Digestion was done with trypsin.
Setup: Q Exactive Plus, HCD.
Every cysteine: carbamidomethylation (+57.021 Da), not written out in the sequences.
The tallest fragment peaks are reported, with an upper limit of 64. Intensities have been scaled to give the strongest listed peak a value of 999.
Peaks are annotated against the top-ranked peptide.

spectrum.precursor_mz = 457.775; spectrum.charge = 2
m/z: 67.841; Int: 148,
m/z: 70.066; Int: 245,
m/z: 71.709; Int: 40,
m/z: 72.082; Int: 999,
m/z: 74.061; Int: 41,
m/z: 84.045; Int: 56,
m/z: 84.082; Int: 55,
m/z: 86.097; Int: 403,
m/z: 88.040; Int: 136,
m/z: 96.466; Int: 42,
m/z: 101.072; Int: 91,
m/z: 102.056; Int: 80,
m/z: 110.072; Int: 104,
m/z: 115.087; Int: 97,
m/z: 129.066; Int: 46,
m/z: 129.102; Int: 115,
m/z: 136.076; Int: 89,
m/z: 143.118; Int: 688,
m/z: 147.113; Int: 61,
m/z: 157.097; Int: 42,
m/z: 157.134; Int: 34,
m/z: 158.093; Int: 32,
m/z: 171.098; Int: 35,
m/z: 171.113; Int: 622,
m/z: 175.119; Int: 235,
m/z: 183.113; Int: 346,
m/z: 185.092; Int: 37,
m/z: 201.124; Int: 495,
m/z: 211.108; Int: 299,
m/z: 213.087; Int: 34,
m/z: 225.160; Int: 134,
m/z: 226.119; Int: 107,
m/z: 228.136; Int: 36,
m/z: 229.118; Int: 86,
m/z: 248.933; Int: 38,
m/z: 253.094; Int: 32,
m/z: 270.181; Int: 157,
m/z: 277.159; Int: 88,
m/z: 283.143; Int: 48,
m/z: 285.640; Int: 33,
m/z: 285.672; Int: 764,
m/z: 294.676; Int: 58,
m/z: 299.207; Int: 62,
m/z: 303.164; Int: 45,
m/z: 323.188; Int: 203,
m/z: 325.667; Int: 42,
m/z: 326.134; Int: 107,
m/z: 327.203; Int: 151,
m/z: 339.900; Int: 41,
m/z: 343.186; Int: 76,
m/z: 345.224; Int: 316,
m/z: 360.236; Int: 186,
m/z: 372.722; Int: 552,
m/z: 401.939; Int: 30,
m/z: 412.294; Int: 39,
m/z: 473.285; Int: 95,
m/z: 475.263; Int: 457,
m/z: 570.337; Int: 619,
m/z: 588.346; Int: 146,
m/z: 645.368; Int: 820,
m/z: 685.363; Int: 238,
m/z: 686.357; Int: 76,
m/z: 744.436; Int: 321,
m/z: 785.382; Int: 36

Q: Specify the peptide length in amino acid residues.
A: Peptide length = 9 residues.

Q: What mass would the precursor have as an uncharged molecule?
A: Computed: 913.535 Da. Method: (m/z − 1.00728) × 2.

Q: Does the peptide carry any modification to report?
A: No, none.

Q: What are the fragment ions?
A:
* 72.082 = imm. V
* 84.082 = imm. K-NH3
* 86.097 = imm. L/I
* 88.040 = imm. D
* 129.102 = internal-VG-CO
* 143.118 = a2
* 157.097 = internal-VG
* 158.093 = y1-NH3
* 171.113 = b2
* 175.119 = y1
* 201.124 = internal-ID-CO
* 229.118 = internal-ID
* 270.181 = b3
* 285.672 = y5-H2O(2+)
* 294.676 = y5(2+)
* 299.207 = a4
* 323.188 = y6(2+)
* 327.203 = b4
* 360.236 = y3
* 372.722 = y7(2+)
* 475.263 = y4
* 570.337 = y5-H2O
* 588.346 = y5
* 645.368 = y6
* 744.436 = y7

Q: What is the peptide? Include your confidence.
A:
1. GLVGIDGKR | high

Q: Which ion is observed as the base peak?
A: Identity of m/z 72.082: imm. V - the immonium ion of valine.

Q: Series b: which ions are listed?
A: b2, b3 and b4.